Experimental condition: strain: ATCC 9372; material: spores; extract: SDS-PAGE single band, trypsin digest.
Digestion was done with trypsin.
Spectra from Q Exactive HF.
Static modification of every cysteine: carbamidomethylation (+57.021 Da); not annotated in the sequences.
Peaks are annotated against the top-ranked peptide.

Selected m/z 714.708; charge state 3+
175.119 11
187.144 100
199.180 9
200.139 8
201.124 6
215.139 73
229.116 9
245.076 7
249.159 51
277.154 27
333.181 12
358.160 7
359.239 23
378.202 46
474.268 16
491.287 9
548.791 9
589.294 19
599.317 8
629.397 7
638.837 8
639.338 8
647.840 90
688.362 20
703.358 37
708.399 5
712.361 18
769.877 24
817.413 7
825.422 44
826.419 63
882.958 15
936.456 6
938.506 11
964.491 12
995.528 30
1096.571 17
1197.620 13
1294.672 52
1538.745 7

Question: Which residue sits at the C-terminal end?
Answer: Arginine, written R.

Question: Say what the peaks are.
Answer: 175.119 [y1 +R] | 359.239 [y3 +IA] | 474.268 [y4 +D] | 589.294 [y5 +D] | 688.362 [y6 +V] | 825.422 [y7 +H] | 938.506 [y8 +L] | 995.528 [y9 +G] | 1096.571 [y10 +T] | 548.791 [y10++] | 1197.620 [y11 +T] | 599.317 [y11++] | 1294.672 [y12 +P] | 647.840 [y12++] | 712.361 [y13++ +E] | 1538.745 [y14 +D] | 769.877 [y14++] | 826.419 [y15++ +L] | 882.958 [y16++ +I] | 964.491 [y17++ +Y] | 215.139 [b2 +TL] | 378.202 [b3 +Y] | 491.287 [b4 +I] | 638.837 [y12-H2O++] | 703.358 [y13-H2O++] | 817.413 [y15-H2O++] | 187.144 [a2] | 201.124 [internal LD-CO] | 229.116 [internal LD] | 245.076 [internal DE] | 249.159 [internal LY-CO] | 277.154 [internal LY] | 358.160 [internal LDE] | 639.338 [y12-H2O++ isotope]

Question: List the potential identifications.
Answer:
- TLYILDEPTTGLHVDDIAR (99%)

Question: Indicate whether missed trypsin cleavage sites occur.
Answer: The peptide contains none.

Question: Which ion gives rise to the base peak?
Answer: m/z 187.144 is labelled a2, which refers to the first 2 residues (TL), charge 1+, minus CO.